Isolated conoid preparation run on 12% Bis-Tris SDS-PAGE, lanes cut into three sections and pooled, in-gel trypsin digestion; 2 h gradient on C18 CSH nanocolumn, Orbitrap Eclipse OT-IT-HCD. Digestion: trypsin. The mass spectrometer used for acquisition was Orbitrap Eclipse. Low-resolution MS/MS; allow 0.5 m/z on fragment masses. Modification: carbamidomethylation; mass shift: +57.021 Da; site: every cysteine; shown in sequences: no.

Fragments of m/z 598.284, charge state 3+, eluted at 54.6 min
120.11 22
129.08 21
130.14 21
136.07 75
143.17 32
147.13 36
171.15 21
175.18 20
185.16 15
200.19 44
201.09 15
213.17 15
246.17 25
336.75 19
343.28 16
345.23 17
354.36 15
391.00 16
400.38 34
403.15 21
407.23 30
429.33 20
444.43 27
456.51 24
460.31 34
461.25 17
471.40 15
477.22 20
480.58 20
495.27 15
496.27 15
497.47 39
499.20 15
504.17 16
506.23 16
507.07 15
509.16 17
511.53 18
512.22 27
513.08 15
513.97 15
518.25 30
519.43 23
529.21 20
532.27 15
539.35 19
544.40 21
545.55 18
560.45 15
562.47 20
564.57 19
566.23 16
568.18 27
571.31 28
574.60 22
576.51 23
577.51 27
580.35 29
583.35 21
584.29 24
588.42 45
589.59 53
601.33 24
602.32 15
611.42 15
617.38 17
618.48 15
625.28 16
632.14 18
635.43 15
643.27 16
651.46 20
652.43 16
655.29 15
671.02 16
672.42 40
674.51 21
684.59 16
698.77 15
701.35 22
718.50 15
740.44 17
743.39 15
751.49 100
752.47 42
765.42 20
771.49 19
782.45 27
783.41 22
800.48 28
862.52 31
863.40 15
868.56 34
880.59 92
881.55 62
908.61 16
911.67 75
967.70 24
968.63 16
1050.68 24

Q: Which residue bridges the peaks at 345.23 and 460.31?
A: The peaks are 115.08 apart, matching aspartate (D) with residue mass 115.03.

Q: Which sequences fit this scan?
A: GGDGDQAAAGLEYQDVVK
Confidence: 99%
Alternatives: none

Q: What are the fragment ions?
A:
147.13 → y1
246.17 → y2
345.23 → y3
460.31 → y4
588.42 → y5
751.49 → y6
880.59 → y7
497.47 → y8++
1050.68 → y9
868.56 → y17++
601.33 → b7
672.42 → b8
743.39 → b9
800.48 → b10
512.22 → b6-H2O
584.29 → b7-NH3
782.45 → y15++ or b10-H2O
136.07 → imm(Y)
752.47 → y6 isotope
881.55 → y7 isotope

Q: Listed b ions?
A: b7, b8, b9 and b10.